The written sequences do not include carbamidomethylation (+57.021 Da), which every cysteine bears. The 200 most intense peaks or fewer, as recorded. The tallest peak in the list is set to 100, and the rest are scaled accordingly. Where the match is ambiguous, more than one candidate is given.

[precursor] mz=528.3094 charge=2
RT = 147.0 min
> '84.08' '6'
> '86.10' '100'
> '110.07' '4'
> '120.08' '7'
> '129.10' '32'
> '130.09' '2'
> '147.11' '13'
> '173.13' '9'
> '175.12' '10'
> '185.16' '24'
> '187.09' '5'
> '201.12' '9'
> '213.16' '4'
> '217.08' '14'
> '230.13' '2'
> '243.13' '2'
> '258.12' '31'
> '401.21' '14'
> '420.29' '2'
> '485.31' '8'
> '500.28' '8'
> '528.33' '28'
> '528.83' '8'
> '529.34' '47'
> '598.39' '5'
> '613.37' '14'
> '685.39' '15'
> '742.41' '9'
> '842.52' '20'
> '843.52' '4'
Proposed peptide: LSLELVPQ[Deamidated]R (98%)
Modifications: deamidation on Q8
Calculated monoisotopic mass: 1054.6023 Da
Precursor error: +1.9 ppm
Share of listed intensity explained: 45%
Stretches of unproven order: L1-S2, P7-Q8
Annotation: 175.12 y1 +R; 401.21 y3 +PQ[Deamidated]; 500.28 y4 +V; 613.37 y5 +L; 742.41 y6 +E; 201.12 b2 +LS; 173.13 a2; 185.16 internal LV-CO; 213.16 internal LV; 243.13 internal LE; 86.10 immonium L/I

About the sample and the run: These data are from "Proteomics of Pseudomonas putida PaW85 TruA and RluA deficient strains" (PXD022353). The sample originates from Pseudomonas putida KT2440. Sample details: strain: PaW85 (KT2440 isogenic); material: whole cells; genotype: rluA deletion; medium: M9 glucose + casamino acids; time: mid-log phase. Proteolysis was carried out with trypsin. Spectra were acquired on LTQ Orbitrap XL.